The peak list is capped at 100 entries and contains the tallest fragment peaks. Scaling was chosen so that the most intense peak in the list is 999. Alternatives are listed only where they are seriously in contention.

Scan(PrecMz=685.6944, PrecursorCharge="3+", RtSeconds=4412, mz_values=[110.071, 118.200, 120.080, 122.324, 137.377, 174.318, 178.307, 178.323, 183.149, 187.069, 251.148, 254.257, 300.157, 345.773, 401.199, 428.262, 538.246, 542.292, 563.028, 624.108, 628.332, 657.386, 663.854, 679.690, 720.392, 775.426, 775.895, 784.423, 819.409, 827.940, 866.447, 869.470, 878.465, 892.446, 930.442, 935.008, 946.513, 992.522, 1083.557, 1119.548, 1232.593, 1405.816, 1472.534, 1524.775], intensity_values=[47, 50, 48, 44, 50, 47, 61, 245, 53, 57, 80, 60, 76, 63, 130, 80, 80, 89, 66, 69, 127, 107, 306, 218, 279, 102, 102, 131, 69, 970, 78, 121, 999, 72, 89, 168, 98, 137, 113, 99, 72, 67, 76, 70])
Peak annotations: y9 = 946.513; y10++ = 542.292; y12++ = 628.332; y13++ = 663.854; y14++ = 720.392; y15++ = 784.423; y16++ = 827.940; y17++ = 878.465; y18++ = 935.008; y19++ = 992.522; b2 = 187.069; b3 = 300.157; b4 = 401.199; y15-H2O++ = 775.426; y17-H2O++ = 869.470; prec-H2O+++ = 679.690; imm H = 110.071
Top candidate: ADLTSQLATAHNEIASLTAK
ID confidence: very strong
Other contenders: nothing close
Chemical formula: C87H147N25O32
Theoretical neutral mass: 2054.0644 Da
Explained intensity: 66%
From protein: Cell wall surface anchor family protein (FGENESH: predicted gene_14.66, A0A0K3CQ97)
Location: 1611-1630
Taxon: Rhodotorula toruloides
Measured neutral mass: 2054.061 Da
Order not shown by the fragments: T9-A10, N12-K20

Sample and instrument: Species in the dataset: Yarrowia lipolytica and Rhodotorula toruloides. Sample conditions: strain: IFO0880; material: cells; method: label-free data-dependent acquisition, Orbitrap Fusion Lumos. Cleavage enzyme: trypsin. Acquired with HCD fragmentation.